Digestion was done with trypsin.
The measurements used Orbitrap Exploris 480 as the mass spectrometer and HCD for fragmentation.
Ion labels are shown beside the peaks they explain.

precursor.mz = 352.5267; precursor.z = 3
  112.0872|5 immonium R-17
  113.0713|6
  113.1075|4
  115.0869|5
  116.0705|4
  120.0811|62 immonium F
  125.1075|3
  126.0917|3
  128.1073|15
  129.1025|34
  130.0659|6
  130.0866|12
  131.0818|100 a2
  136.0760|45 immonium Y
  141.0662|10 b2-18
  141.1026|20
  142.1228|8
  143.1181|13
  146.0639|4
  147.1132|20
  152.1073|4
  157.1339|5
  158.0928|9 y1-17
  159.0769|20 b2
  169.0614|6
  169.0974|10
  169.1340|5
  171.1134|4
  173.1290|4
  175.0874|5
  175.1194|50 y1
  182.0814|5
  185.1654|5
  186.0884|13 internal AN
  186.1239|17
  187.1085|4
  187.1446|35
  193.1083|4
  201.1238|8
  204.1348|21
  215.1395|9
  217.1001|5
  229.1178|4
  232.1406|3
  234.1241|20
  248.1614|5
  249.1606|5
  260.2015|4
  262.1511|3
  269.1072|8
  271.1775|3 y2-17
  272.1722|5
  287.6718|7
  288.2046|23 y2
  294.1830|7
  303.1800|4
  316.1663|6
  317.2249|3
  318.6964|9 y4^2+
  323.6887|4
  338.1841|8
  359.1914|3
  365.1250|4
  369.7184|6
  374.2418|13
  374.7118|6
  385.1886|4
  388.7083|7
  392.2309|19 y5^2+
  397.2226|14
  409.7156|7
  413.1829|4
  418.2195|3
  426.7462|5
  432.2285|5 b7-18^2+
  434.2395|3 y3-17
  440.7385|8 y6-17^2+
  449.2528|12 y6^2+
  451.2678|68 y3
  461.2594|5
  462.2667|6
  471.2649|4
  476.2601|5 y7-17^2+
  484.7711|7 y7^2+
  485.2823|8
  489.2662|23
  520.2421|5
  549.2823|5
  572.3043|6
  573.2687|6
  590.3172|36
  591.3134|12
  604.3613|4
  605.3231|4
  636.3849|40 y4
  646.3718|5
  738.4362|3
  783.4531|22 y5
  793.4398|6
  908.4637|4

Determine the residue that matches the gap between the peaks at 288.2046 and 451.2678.
gap=163.0632; residue=tyrosine (Y); residue mass=163.0633

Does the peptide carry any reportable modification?
Yep: carbamidomethylation on K5.

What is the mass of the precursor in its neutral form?
Evaluating 3 × (m/z − 1.00728) gives 1054.558 Da.

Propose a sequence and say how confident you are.
SANFK[+57.0215]YIR (probable)

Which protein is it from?
Apolipophorins (A0A8R2AHC4), residues 2009 to 2016 (shared; other genes: 3).

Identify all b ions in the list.
b2.

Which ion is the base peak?
The peak at m/z 131.0818 is the ion a2, which here means the first 2 residues (SA), charge 1+, minus CO.